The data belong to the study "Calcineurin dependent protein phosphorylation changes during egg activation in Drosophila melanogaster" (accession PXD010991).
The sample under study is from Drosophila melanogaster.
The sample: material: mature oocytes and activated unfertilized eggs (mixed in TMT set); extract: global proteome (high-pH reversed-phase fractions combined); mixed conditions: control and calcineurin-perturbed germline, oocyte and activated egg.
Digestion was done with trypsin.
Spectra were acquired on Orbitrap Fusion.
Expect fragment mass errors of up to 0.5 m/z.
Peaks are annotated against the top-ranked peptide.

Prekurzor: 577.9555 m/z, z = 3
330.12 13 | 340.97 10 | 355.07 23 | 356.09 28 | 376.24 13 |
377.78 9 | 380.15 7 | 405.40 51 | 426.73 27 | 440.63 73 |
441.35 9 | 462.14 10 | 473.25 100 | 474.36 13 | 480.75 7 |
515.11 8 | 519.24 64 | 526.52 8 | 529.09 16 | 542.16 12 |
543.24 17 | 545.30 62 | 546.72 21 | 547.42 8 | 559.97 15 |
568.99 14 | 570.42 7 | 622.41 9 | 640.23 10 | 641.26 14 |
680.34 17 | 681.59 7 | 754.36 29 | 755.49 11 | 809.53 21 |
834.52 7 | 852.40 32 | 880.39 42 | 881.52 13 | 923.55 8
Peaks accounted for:
| m/z | ion |
|---|---|
| 376.24 | y1 +K[+229.1629] |
| 473.25 | y2 +P |
| 640.23 | y3 +S[+79.9663] |
| 852.40 | y5 +PD |
| 426.73 | y5++ |
| 923.55 | y6 +A |
| 462.14 | y6++ |
| 526.52 | y7++ +E |
| 543.24 | b3 +[+229.1629]-GQQ |
| 680.34 | b4 +H |
| 405.40 | b5++ +E |
| 880.39 | b6 +A |
| 440.63 | b6++ |
| 546.72 | b8++ +PD |
| 754.36 | y5-H3PO4 |
| 377.78 | y5-H3PO4++ |
| 545.30 | precursor-H3PO4+++ |
| 474.36 | y2 iso1 |
| 755.49 | y5-H3PO4 iso1 |
| 881.52 | b6 iso1 |
Suggested sequence: [+229.1629]-GQQHEAPDS[+79.9663]PK[+229.1629] (prob. 0.99)
PTMs: a TMT 6/10/11-plex tag on the N-terminus, phosphorylation on S9 and a TMT 6/10/11-plex tag on K11 | Elemental formula: C65[13C]8H117N18[15N]2O26P | Calculated monoisotopic mass: 1730.8395 Da | Precursor mass error: +3.0 ppm | Share of listed intensity explained: 66% | Bond coverage: 7 of 10 | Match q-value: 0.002 | Protein match: Mediator of RNA polymerase II transcription subunit 12 (kto, Q9VW47)